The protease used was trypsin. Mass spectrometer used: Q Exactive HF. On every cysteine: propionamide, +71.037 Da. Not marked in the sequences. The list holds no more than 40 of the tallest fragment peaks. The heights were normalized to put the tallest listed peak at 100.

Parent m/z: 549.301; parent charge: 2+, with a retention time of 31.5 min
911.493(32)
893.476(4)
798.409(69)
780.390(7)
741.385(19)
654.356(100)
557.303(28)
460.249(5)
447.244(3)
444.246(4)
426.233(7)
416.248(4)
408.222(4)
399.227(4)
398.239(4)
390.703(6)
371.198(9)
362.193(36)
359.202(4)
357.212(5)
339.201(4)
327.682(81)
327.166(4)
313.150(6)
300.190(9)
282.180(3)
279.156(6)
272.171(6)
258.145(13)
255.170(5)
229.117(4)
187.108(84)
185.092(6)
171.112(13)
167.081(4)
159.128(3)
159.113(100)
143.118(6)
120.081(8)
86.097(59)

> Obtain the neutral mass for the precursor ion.
Using (m/z − 1.00728) × 2, the mass is 1096.587 Da.

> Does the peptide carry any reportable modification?
No modifications to list.

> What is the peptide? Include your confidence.
SVLGSPPTSPR
P(correct): 99%
Other candidates: none close

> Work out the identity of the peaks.
272.171 y2+; 359.202 y3+; 460.249 y4+; 557.303 y5+; 279.156 y5++; 654.356 y6+; 327.682 y6++; 741.385 y7+; 371.198 y7++; 798.409 y8+; 911.493 y9+; 187.108 b2+; 300.190 b3+; 357.212 b4+; 444.246 b5+; 362.193 y7-H2O++; 390.703 y8-H2O++; 893.476 y9-H2O+; 447.244 y9-H2O++; 282.180 b3-H2O+; 339.201 b4-H2O+; 426.233 b5-H2O+; 159.113 a2+; 416.248 a5+; 143.118 int LG-CO; 167.081 int SP-H2O; 171.112 int LG; 185.092 int SP; 258.145 int LGS; 86.097 imm(L/I)

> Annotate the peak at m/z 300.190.
The ion observed at m/z 300.190 is b3+. It represents the first 3 residues (SVL), charge 1+.

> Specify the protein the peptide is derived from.
Serine protease HTRA2, mitochondrial (HTRA2, A0JNK3), residues 134 to 144.

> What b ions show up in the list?
b2, b3, b4 and b5.

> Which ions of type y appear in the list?
y2, y3, y4, y5, y6, y7, y8 and y9.